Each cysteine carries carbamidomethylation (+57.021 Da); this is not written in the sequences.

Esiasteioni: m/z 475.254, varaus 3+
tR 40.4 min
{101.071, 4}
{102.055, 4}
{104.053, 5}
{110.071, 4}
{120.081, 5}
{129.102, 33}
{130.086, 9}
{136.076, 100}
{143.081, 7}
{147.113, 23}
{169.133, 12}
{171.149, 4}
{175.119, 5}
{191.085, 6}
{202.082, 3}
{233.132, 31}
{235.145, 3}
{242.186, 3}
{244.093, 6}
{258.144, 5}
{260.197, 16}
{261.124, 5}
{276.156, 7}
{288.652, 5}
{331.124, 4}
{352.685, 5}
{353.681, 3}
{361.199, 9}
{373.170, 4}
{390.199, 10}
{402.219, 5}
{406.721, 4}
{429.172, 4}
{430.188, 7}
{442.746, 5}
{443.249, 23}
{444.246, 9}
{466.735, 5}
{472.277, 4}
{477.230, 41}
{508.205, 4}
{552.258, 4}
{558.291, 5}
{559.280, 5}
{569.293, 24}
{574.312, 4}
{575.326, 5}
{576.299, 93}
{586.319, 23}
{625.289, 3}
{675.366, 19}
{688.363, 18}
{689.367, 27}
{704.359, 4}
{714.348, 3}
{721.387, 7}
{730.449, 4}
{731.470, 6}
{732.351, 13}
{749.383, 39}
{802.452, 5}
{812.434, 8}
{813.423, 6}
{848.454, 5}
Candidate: KLTENYVVSNEK, probability 99%
Share of listed intensity explained: 63% | Bonds covered: 9 of 11 | Order not shown by the fragments: K1-L2, T3-E4
Interpreted peaks: 136.076 [imm Y], 576.299 [y5], 477.230 [y4], 749.383 [b6], 129.102 [y1-H2O], 569.293 [b5-NH3], 147.113 [y1], 586.319 [b5], 675.366 [y6], 732.351 [b6-NH3], 390.199 [y3], 130.086 [y1-NH3], 276.156 [y2], 721.387 [a6], 244.093 [internal-EN], 288.652 [y5^2+], 258.144 [y2-H2O], 558.291 [y5-H2O], 848.454 [b7], 472.277 [b4], 508.205 [internal-TENY], 102.055 [imm E], 331.124 [internal-SNE], 373.170 [y3-NH3], 202.082 [internal-SN], 242.186 [b2]

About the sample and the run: Cleavage enzyme: trypsin. Instrument: Orbitrap Exploris 480, HCD.